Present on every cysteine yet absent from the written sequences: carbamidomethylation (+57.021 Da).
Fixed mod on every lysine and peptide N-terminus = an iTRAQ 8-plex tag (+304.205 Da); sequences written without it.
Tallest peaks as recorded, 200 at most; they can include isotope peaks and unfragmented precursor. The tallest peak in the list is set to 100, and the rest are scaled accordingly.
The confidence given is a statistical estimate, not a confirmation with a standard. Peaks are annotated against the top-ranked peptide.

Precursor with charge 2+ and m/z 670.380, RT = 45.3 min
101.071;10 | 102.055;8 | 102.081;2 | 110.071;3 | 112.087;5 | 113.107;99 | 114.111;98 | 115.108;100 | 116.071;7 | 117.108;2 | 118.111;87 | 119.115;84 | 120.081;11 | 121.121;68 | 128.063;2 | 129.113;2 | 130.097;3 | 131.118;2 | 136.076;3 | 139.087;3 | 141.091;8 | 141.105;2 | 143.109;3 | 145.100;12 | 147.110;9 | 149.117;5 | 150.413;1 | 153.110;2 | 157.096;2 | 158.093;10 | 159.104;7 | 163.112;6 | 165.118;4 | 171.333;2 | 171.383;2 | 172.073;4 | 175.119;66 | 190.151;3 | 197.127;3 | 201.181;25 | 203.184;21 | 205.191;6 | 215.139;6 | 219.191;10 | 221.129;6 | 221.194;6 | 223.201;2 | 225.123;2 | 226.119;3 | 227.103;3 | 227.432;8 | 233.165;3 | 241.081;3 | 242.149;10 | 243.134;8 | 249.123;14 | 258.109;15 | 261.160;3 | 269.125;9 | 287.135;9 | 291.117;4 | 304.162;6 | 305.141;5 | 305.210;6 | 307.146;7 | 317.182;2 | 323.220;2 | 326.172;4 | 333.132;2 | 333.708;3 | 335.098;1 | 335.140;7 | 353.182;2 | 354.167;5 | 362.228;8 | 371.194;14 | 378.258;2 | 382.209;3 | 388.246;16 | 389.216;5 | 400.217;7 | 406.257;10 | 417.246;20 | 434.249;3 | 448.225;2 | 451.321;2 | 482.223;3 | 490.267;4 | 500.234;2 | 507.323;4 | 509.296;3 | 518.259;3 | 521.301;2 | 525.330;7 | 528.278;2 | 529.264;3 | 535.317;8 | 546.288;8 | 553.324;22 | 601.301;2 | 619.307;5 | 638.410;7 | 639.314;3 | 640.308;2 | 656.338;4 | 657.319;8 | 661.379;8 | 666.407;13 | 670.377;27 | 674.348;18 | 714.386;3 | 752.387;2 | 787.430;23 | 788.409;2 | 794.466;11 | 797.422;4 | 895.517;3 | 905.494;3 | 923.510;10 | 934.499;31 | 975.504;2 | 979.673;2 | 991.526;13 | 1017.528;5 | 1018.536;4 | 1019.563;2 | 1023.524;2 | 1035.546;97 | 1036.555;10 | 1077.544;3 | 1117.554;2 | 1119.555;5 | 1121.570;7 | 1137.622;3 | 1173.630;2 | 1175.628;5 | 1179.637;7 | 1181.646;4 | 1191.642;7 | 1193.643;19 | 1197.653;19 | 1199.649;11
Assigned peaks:
ion	m/z
y1 +R	175.119
y2 +E	304.162
y3 +L	417.246
y4 +E	546.288
y5 +Q	674.348
y6 +I	787.430
y7 +F	934.499
b1 +T	406.257
b2 +F	553.324
b3 +I	666.407
b4 +Q	794.466
b5 +E	923.510
y1-NH3	158.093
y2-NH3	287.135
y3-NH3	400.217
y4-H2O	528.278
y4-NH3	529.264
y5-H2O	656.338
y5-NH3	657.319
b2-H2O	535.317
b5-H2O	905.494
b6-NH3	1019.563
a1	378.258
a2	525.330
a3	638.410
a5	895.517
p-H2O^2	661.379
p^2	670.377
IQE-H2O internal	353.182
IQE internal	371.194
FIQ internal	389.216
QELE internal	500.234
FIQE internal	518.259
Imm-Q	101.071
Imm-E	102.055
Imm-R-NH3	112.087
Imm-R	129.113
intact tag	305.210
reporter ion	113.107
reporter ion	114.111
reporter ion	115.108
reporter ion	117.108
reporter ion	118.111
reporter ion	119.115
reporter ion	121.121
Suggested sequence: TFIQELER - 0.99
Matched intensity: 60%; Cleavages seen: 7 of 7; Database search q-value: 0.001

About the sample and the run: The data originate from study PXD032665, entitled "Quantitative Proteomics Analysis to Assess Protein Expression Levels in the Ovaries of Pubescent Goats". Species: Capra hircus. Sample conditions: strain: Anhui white goat; material: ovary; itraq mix: prepubertal and pubertal ovaries. Proteins were digested with trypsin. The instrument was Q Exactive HF.